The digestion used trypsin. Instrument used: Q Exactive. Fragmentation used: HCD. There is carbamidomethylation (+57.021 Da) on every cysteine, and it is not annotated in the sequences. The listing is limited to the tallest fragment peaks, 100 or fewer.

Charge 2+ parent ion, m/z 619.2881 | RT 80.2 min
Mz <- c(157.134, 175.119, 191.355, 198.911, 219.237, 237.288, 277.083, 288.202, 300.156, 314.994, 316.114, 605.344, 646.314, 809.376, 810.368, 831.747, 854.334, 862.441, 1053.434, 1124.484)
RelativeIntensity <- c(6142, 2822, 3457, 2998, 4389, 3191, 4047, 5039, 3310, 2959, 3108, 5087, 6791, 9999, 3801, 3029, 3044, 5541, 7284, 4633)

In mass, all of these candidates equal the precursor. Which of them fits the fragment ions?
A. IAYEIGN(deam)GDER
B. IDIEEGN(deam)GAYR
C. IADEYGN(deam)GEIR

The answer is C, IADEYGN(deam)GEIR. Number of matched b and y ions: 3 for A, 2 for B and 7 for C.

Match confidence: 85%
Matched peaks: 157.134 -> a2, 175.119 -> y1, 288.202 -> y2, 300.156 -> b3, 316.114 -> int ADE, 646.314 -> y6, 809.376 -> y7, 1053.434 -> y9, 1124.484 -> y10